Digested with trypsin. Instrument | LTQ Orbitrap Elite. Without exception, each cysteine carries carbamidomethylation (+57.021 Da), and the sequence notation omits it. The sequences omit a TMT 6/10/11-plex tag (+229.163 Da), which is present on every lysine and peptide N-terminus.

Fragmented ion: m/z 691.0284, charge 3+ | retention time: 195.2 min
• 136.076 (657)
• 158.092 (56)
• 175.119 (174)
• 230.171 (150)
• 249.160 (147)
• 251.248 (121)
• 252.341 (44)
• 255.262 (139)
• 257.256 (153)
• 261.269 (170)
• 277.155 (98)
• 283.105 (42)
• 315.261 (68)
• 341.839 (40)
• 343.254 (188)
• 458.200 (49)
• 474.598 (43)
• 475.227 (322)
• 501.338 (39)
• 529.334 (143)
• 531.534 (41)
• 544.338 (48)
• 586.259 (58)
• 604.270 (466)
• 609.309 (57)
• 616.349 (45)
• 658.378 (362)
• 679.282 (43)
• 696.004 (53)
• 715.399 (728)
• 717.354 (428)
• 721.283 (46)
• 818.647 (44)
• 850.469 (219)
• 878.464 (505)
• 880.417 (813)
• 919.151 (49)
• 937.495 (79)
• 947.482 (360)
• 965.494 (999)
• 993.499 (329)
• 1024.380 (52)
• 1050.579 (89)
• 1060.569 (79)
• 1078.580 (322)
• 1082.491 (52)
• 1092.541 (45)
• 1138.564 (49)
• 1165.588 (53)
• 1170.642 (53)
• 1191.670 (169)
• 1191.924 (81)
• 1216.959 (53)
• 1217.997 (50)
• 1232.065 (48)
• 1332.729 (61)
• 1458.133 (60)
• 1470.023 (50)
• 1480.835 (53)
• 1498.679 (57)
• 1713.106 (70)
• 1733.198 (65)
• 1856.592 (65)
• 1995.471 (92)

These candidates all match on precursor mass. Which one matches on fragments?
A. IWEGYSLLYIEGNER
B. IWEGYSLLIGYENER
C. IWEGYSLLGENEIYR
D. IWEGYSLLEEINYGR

The answer is IWEGYSLLYIEGNER, option A.

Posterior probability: 99%
Fragment matches: 136.076 -> Imm-Y | 158.092 -> y1-NH3 | 175.119 -> y1 | 230.171 -> tag ion | 249.160 -> internal-LY-CO | 277.155 -> internal-LY | 315.261 -> a1 | 343.254 -> b1 | 458.200 -> y4-NH3 | 475.227 -> y4 | 501.338 -> a2 | 529.334 -> b2 | 586.259 -> y5-H2O | 604.270 -> y5 | 658.378 -> b3 | 715.399 -> b4 | 717.354 -> y6 | 850.469 -> a5 | 878.464 -> b5 | 880.417 -> y7 | 937.495 -> a6 | 947.482 -> b6-H2O | 965.494 -> b6 | 993.499 -> y8 | 1050.579 -> a7 | 1060.569 -> b7-H2O | 1078.580 -> b7 | 1191.670 -> b8